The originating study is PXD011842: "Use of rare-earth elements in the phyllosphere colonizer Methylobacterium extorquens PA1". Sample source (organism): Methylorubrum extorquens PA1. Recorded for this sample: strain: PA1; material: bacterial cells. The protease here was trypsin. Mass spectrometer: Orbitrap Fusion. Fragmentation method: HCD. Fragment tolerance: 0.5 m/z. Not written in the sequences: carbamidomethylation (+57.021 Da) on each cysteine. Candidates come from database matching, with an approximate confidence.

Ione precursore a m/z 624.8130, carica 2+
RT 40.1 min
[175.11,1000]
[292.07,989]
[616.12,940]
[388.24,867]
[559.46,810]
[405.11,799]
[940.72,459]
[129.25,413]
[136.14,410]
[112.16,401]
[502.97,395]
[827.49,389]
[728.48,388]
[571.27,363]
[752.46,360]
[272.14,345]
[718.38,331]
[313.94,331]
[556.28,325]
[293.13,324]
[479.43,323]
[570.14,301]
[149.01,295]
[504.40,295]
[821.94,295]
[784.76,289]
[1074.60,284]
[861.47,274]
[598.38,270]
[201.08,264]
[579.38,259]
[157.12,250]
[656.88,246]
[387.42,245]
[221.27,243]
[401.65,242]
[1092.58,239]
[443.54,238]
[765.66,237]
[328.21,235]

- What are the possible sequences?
  MCLVEIDGRR
ID confidence: 99%

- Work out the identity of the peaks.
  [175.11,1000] [y1]
[292.07,989] [b2]
[616.12,940] [parent-H2O++]
[388.24,867] [y3]
[559.46,810] [y9++]
[405.11,799] [b3]
[940.72,459] [?]
[129.25,413] [?]
[136.14,410] [?]
[112.16,401] [?]
[502.97,395] [?]
[827.49,389] [?]
[728.48,388] [?]
[571.27,363] [?]
[752.46,360] [?]
[272.14,345] [?]
[718.38,331] [?]
[313.94,331] [?]
[556.28,325] [?]
[293.13,324] [?]
[479.43,323] [y8++]
[570.14,301] [?]
[149.01,295] [?]
[504.40,295] [b4]
[821.94,295] [?]
[784.76,289] [?]
[1074.60,284] [b9]
[861.47,274] [b7]
[598.38,270] [y5-H2O]
[201.08,264] [?]
[579.38,259] [?]
[157.12,250] [y1-H2O]
[656.88,246] [?]
[387.42,245] [?]
[221.27,243] [?]
[401.65,242] [?]
[1092.58,239] [?]
[443.54,238] [?]
[765.66,237] [?]
[328.21,235] [?]

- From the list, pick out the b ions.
  b2, b3, b4, b7 and b9.